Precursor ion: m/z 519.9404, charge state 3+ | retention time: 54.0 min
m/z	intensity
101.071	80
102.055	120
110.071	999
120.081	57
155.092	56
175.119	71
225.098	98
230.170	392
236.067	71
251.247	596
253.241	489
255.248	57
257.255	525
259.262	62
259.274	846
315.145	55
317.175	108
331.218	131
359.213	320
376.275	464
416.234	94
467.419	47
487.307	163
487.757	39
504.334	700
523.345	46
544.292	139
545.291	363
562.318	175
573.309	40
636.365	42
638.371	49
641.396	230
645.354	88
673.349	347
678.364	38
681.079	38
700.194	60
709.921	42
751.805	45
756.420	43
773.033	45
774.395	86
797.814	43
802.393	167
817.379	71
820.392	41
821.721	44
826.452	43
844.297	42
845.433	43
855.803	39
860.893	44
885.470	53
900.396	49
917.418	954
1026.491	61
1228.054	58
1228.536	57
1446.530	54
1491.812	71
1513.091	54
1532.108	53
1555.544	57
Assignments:
- y1 +K(+229.16), 376.275
- y2 +Q, 504.334
- y3 +H, 641.396
- y4 +D, 756.420
- y5 +E, 885.470
- b1 +(+229.16)-E, 359.213
- b2 +W, 545.291
- b3 +Q, 673.349
- b4 +E, 802.393
- b5 +D, 917.418
- y2-NH3, 487.307
- b5-NH3, 900.396
- a1, 331.218
- a3, 645.354
- a4, 774.395
- WQ internal, 315.145
- immonium Q, 101.071
- immonium E, 102.055
- immonium H, 110.071
- tag ion, 230.170
Proposed sequence: (+229.16)-EWQEDHQK(+229.16)
Posterior probability: 99%
Molecular formula: C63[13C]8H106N16[15N]2O21
Calculated mass: 1556.7989 Da
Precursor error: +0.3 ppm
Species: Mytilus galloprovincialis
Precursor neutral mass: 1556.799 Da

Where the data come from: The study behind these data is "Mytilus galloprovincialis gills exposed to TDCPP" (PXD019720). The sample comes from Mytilus galloprovincialis. Sample conditions: run type: fraction series; material: gills; mixed conditions: control, solvent control (acetone) and TDCPP 10 µg/L at 7 and 28 days; extract: high pH reversed-phase peptide fraction; fraction: fraction 1. The sample was digested using trypsin. What were the spectra measured on? LTQ Orbitrap Elite.